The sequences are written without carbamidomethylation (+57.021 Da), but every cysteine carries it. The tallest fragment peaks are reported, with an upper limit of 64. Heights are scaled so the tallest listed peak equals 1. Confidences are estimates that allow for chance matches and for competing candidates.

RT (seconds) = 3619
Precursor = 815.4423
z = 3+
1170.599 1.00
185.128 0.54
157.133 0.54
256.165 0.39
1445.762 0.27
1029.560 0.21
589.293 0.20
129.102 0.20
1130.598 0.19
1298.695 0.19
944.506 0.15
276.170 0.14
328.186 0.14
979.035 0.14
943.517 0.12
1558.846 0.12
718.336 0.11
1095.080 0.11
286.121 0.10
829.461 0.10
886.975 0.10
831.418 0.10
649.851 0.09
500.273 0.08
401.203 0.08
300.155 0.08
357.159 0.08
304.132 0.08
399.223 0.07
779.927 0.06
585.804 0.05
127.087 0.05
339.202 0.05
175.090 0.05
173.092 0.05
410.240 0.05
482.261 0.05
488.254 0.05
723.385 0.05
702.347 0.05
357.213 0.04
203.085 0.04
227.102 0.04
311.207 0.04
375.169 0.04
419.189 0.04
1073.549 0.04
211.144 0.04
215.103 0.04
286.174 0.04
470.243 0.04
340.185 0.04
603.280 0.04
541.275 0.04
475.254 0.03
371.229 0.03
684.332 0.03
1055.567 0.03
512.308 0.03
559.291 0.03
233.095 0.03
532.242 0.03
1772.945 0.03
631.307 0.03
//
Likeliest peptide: ALAMTALDVIFKPELLEGIRED (99%)
Mods: none
Elemental formula: C110H182N26O34S
Calculated mass: 2443.3032 Da
Precursor mass error: +0.7 ppm
Source protein: Xaa-Arg dipeptidase (PM20D2, Q8IYS1)
Protein positions: 400-421
Taxon: Homo sapiens
Observed mass: 2443.305 Da
Order not fixed by the main ion series: A1-L2, G18-I19, R20-D22
Peak assignments: y3 (419.189); y5 (589.293); y6 (718.336); y7 (831.418); y8 (944.506); y9 (1073.549); y10 (1170.599); y10++ (585.804); y11 (1298.695); y11++ (649.851); y12 (1445.762); y12++ (723.385); y13 (1558.846); y13++ (779.927); y14++ (829.461); y15 (1772.945); y15++ (886.975); y16++ (943.517); y17++ (979.035); y18++ (1029.560); y19++ (1095.080); y20++ (1130.598); b2 (185.128); b3 (256.165); b5 (488.254); b6 (559.291); b5-H2O (470.243); b6-H2O (541.275); a2 (157.133); int. TA (173.092); int. AM-CO (175.090); int. AM (203.085); int. DV (215.103); int. PE (227.102); int. MT (233.095); int. FK (276.170); int. AMT-H2O (286.121); int. TAL (286.174); int. ALD (300.155); int. AMT (304.132); int. LDV (328.186); int. PEL (340.185); int. AMTA (375.169); int. ALDV (399.223); int. TALD (401.203); int. DVIF (475.254)

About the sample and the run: Species: Homo sapiens. MS/MS fragmentation: HCD.